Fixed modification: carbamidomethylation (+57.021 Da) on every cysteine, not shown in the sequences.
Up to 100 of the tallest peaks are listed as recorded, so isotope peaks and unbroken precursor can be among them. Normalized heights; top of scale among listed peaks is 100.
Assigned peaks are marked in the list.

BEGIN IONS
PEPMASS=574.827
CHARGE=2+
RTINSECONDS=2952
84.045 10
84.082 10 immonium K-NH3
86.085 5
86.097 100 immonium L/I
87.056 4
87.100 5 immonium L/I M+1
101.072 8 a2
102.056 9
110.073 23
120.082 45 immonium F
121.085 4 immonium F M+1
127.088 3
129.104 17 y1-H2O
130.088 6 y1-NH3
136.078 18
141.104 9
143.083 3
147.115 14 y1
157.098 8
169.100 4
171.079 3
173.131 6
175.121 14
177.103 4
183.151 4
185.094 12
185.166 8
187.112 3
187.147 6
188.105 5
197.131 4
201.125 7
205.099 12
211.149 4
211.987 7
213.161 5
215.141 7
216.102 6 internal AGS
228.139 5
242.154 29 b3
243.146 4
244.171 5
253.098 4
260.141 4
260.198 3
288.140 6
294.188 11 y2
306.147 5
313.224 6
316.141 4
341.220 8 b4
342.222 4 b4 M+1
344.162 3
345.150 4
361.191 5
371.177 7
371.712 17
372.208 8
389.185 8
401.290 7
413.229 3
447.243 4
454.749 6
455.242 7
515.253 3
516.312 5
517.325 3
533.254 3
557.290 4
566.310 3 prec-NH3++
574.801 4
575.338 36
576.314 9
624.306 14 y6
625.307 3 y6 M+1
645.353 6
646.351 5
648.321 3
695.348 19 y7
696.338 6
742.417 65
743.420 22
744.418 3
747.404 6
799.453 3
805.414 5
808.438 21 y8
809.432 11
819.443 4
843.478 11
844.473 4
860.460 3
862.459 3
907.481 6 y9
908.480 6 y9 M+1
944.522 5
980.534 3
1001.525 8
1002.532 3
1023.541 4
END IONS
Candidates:
#1 AGLVLAGSADFK (very strong, 99%)
Mods: none
Calculated monoisotopic mass: 1147.6237 Da
Intensity explained: 37%
Bond coverage: 6 of 11
Protein match: Eukaryotic peptide chain release factor subunit 1 (ETF1, P62495)
Observed mass: 1147.639 Da

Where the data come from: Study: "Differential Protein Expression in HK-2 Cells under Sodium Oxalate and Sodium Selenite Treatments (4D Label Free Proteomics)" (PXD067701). The material is from Homo sapiens. The sample: strain: HK-2; material: cells. The digesting enzyme was trypsin. The mass spectrometer used was Q Exactive, with HCD as the fragmentation method.